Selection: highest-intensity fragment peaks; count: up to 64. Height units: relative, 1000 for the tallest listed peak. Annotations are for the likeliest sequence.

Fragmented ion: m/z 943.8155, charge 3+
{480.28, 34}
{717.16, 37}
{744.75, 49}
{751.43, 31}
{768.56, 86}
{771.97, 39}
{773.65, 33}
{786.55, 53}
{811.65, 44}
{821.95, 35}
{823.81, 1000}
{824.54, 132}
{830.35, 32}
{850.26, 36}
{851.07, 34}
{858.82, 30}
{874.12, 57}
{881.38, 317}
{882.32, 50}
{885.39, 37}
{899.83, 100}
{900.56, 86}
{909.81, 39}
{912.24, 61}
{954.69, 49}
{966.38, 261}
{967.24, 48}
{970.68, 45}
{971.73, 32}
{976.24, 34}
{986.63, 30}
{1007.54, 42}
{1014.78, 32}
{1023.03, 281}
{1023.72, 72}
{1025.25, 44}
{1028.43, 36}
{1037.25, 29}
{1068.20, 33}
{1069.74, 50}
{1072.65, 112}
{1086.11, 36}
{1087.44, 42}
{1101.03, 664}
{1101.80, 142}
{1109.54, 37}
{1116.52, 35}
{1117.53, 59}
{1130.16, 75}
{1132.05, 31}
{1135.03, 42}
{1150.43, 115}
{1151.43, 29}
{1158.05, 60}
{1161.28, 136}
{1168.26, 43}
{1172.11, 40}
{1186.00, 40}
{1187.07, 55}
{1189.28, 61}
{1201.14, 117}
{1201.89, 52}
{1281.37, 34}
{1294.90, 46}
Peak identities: 786.55 (b8); 823.81 (y16(2+)); 881.38 (y17(2+)); 899.83 (y8); 966.38 (y19(2+) or b20(2+)); 970.68 (b10); 971.73 (b10 M+1); 1023.03 (y20(2+)); 1069.74 (b11); 1101.03 (y22(2+)); 1150.43 (y23(2+)); 1201.14 (y24(2+))
Likeliest peptide: DQGETVGVIAVDPSSPYTGGAVLGDRIR
Probability: 0.90
Elemental formula: C121H197N35O43
Mass error: -2.0 ppm
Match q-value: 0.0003
Protein: Methylmalonyl Co-A mutase-associated GTPase MeaB (meaB, A0A558G8S4)
Taxon: Haloferax volcanii
Precursor neutral mass: 2828.425 Da

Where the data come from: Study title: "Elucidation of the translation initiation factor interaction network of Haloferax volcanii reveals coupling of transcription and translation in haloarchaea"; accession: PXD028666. Derived from Haloferax volcanii. Experimental condition: material: cytoplasmic extract, nickel affinity eluate; extract: His6-tag co-affinity isolation, tryptic digest. Proteolytic enzyme: trypsin. Instrument = LTQ Orbitrap Velos; fragmentation = CID. Fragment m/z values are accurate only to about 0.5.